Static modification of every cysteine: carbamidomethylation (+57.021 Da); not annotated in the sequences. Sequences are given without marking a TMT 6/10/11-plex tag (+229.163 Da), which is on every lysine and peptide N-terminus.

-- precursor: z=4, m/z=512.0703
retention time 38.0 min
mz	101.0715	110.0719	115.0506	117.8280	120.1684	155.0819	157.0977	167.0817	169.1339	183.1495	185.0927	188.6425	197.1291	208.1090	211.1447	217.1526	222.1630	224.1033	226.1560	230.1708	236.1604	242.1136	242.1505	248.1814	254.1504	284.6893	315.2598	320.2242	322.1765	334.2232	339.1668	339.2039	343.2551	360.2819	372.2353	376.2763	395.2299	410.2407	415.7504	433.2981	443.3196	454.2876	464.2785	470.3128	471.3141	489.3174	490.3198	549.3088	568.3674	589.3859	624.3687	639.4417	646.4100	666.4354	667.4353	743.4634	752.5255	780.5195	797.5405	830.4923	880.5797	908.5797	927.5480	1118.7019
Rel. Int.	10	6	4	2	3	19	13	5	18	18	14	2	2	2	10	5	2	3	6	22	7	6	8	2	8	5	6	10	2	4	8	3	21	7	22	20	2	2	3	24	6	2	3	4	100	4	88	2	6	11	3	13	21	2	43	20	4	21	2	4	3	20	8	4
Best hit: LQPVLQPLPSPGVGGK (high)
Chemical formula: C89[13C]8H163N21[15N]2O24 | Error: +3.4 ppm | Cleavages seen: 14 of 15 | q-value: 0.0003 | Source protein: Collagen alpha-3(VI) chain (COL6A3, P12111) | Species: Homo sapiens | Neutral mass: 2044.252 Da
Fragment ions: immonium Q (101.0715) | int GG (115.0506) | int PG (155.0819) | int GV (157.0977) | int PS-H2O (167.0817) | int PV-CO (169.1339) | int PL-CO (183.1495) | int PS (185.0927) | y1²⁺ (188.6425) | int PV (197.1291) | int PL (211.1447) | y2²⁺ (217.1526) | int SPG-H2O (224.1033) | intact tag (230.1708) | int SPG (242.1136) | int LQ (242.1505) | int PGV (254.1504) | a1 (315.2598) | int PSPG (339.1668) | int LQP (339.2039) | b1 (343.2551) | y6²⁺ (372.2353) | y1 (376.2763) | int PLPS (395.2299) | y7²⁺ (415.7504) | y2 (433.2981) | a2 (443.3196) | b2-NH3 (454.2876) | y8²⁺ (464.2785) | b2 (471.3141) | y3 (490.3198) | b3 (568.3674) | y4 (589.3859) | y11-H2O²⁺ (624.3687) | a4 (639.4417) | y5 (646.4100) | b4 (667.4353) | y6 (743.4634) | a5 (752.5255) | b5 (780.5195) | y7 (830.4923) | a6 (880.5797) | b6 (908.5797) | y8 (927.5480)

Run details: Taxonomy: Homo sapiens. Quantitative proteomics comparing synovial tissue from rheumatoid arthritis and osteoarthritis patients undergoing joint replacement. Patient samples were pooled into three groups per disease, TMT-labelled, combined into one multiplex and fractionated by high pH reversed phase; each run is one fraction of the mixed sample. Sample details: run type: fraction series; material: synovial tissue; mixed groups: rheumatoid arthritis pools and osteoarthritis pools; extract: high pH reversed-phase peptide fraction. Digestion protease: trypsin. Recorded with HCD fragmentation (instrument: Q Exactive).